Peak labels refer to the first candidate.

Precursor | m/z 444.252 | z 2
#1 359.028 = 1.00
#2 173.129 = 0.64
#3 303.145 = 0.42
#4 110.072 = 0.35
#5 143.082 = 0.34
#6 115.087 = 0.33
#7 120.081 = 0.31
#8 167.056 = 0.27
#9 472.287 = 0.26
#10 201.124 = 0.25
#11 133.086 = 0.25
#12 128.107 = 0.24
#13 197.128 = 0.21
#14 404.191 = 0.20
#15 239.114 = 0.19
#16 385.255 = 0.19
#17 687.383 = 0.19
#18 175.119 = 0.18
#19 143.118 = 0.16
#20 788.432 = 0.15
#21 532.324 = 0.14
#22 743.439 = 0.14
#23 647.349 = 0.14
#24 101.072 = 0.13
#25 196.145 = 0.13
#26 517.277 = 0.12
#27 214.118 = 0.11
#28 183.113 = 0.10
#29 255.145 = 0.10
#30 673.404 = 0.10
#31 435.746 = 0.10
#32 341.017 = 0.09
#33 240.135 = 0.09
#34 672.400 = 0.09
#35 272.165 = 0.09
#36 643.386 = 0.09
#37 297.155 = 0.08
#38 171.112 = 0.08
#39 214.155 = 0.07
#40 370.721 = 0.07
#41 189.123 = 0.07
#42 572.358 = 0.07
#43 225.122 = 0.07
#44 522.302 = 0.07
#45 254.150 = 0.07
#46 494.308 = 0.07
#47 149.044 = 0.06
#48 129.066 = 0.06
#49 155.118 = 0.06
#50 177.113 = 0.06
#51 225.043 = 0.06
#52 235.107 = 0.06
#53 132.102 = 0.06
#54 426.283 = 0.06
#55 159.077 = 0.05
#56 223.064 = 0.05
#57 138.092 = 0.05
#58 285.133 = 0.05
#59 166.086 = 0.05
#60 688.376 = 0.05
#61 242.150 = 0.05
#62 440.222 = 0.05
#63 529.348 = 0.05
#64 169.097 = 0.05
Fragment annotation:
m/z 110.07: immonium H
m/z 120.08: immonium F
m/z 166.09: y1
m/z 173.13: a2
m/z 183.11: b2-H2O
m/z 201.12: b2
m/z 240.14: b3-H2O
m/z 285.13: y2-H2O
m/z 303.15: y2
m/z 404.19: y3
m/z 517.28: y4
m/z 687.38: y6
m/z 788.43: y7
Plausible peptides:
  VTGIITHF: 99%
Mods: none
Molecular formula: C42H66N10O11
Neutral mass: 886.489 Da
Termini: one end was not made by the enzyme
Residues the ladder does not order: G3-I4

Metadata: The sample was digested using trypsin. Precursors were fragmented using HCD; instrument: Q Exactive HF.